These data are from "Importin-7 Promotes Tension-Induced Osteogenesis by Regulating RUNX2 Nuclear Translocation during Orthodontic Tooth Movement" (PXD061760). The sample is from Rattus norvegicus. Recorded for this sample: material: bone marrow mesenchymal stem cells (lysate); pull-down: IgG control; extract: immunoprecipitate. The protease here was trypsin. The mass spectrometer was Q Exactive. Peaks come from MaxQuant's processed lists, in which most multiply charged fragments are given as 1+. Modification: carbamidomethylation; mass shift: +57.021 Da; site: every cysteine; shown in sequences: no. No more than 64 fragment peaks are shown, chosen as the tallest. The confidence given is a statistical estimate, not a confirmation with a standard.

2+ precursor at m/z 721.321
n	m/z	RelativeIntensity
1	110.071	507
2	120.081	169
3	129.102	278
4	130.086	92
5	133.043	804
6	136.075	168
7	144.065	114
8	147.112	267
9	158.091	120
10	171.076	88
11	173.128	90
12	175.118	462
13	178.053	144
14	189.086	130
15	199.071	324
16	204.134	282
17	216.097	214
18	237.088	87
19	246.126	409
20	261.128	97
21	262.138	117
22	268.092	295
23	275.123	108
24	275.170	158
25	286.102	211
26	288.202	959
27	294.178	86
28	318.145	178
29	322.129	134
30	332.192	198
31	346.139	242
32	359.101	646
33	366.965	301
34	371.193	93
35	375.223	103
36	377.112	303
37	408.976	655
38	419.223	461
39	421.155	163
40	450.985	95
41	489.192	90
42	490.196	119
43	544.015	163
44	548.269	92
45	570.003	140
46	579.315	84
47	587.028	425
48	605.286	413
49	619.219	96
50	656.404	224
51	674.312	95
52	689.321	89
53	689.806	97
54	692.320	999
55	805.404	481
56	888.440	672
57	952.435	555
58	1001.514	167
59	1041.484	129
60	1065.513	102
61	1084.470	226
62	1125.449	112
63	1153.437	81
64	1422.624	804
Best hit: DTCIM[Oxidation]ISGESGAGK (prob. 99%)
Modifications: oxidation on M5; Formula: C56H96N16O24S2; Monoisotopic mass: 1440.6225 Da; Intensity explained: 48%; Bond coverage: 11 of 13; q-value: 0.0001; Protein: Unconventional myosin-Id (Myo1d, Q63357); Location: 95-108; Organism: Rattus norvegicus; Neutral mass: 1440.627 Da; Residues the ladder does not order: D1-C3
Ion assignments:
| m/z | ion |
|---|---|
| 129.102 | y1-H2O+ |
| 130.086 | y1-NH3+ |
| 133.043 | immonium C(cam) |
| 147.112 | y1+ |
| 189.086 | a2+ |
| 199.071 | b2-H2O+ |
| 204.134 | y2+ |
| 216.097 | internal SGA |
| 275.170 | y3+ |
| 332.192 | y4+ |
| 359.101 | b3-H2O+ |
| 377.112 | b3+ |
| 419.223 | y5+ |
| 421.155 | internal CIM[Oxidation] |
| 490.196 | b4+ |
| 548.269 | y6+ |
| 605.286 | y7+ |
| 619.219 | b5-H2O+ |
| 674.312 | y8-H2O+ |
| 689.321 | precursor-CH4SO++ |
| 692.320 | y8+ |
| 805.404 | y9+ |
| 888.440 | y10-CH4SO+ |
| 952.435 | y10+ |
| 1065.513 | y11+ |